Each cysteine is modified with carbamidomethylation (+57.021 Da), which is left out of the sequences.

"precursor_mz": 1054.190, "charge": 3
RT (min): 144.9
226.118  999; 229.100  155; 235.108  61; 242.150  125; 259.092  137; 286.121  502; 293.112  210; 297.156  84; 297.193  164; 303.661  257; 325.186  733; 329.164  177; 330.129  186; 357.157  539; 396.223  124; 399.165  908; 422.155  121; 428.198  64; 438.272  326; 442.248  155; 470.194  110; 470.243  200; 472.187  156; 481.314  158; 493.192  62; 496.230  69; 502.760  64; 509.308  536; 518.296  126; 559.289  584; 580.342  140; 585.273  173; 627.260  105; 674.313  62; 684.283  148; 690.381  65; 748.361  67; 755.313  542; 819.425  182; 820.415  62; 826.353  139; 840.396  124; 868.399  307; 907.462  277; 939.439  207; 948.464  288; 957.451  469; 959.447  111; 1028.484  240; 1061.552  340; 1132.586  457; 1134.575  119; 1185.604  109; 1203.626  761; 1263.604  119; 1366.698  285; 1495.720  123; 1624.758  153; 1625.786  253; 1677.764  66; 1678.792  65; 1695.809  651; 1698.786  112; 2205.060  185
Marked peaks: 559.29 = y6, 674.31 = y7, 957.45 = y9, 1028.48 = y10, 518.30 = b4, 690.38 = b6, 819.43 = b7, 948.46 = b8, 1061.55 = b9, 1132.59 = b10, 1203.63 = b11, 1366.70 = b12, 1495.72 = b13, 748.36 = b13^2, 1624.76 = b14, 1695.81 = b15, 939.44 = y9-18, 1185.60 = b11-18, 1678.79 = b15-17, 242.15 = int(GAL), 286.12 = int(PMG), 297.16 = int(APQ), 325.19 = int(PQV), 330.13 = int(AEE), 357.16 = int(PMGA), 396.22 = int(APQV), 399.17 = int(PWD), 422.16 = int(YEE), 438.27 = int(PQVL), 470.24 = int(PMGAL), 493.19 = int(AYEE), 509.31 = int(PQVLA), 627.26 = int(PWDPM), 684.28 = int(PWDPMG)
What it could be: {"KEFLTAEELAAYEEAPQVLAPWDPMGALA": "confident"}
Modified residues: none
Formula: C145H218N32O45S
Theoretical neutral mass: 3159.5475 Da
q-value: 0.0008
Protein's organism: Streptococcus mutans
Precursor neutral mass: 3159.548 Da
Cleavage: one end was not made by the enzyme
Stretches of unproven order: K1-L4, T5-A6, P16-L19, P21-W22, P24-A29

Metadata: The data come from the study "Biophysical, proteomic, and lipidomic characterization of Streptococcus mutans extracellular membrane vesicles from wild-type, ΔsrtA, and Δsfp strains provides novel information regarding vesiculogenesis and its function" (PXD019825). The sample was sourced from Streptococcus mutans serotype C. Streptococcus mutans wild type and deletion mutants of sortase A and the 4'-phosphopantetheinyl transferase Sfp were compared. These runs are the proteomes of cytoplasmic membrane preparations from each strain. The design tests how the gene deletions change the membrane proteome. Recorded for this sample: material: cytoplasmic membrane; medium: Terleckyj defined medium; genotype: wild type. The proteins were cleaved with trypsin. Spectrometer: Q Exactive HF.